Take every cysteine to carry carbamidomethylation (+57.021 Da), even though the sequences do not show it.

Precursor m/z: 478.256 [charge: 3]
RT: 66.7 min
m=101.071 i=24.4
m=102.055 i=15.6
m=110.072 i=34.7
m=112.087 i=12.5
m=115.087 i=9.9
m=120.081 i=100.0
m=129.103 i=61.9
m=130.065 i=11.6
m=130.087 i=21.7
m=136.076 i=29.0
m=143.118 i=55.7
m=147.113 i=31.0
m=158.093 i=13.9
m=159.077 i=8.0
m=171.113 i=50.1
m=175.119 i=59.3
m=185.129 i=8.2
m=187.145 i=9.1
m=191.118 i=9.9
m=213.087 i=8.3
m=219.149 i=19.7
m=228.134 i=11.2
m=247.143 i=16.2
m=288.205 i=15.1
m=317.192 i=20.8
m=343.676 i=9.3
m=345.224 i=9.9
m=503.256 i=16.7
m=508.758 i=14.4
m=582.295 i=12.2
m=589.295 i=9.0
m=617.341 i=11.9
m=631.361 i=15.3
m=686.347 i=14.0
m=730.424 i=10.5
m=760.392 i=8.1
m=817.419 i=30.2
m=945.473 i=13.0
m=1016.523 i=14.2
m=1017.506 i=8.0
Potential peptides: {"VAVFAQGEKADAAR": "99%"}
Chemical formula: C62H101N19O20
Calculated monoisotopic mass: 1431.7470 Da
Intensity explained: 60%
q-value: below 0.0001
Residues the ladder does not order: V1-A2, A10-D11
Fragment matches:
ion	m/z
imm. Q	101.071
imm. E	102.055
imm. R-NH3	112.087
imm. F	120.081
a2+	143.118
y1-NH3+	158.093
b2+	171.113
y1+	175.119
VF-CO internal	219.149
VF internal	247.143
y3+	317.192
y5+	503.256
y10++	508.758
y11++	582.295
y6+	631.361
y7+	760.392
y8+	817.419
y9+	945.473
y10+	1016.523

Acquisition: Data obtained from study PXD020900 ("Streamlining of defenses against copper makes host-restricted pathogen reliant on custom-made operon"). Sampled organism(s): Bordetella bronchiseptica. The protein sample was treated with trypsin for digestion. Instrument used: Q Exactive.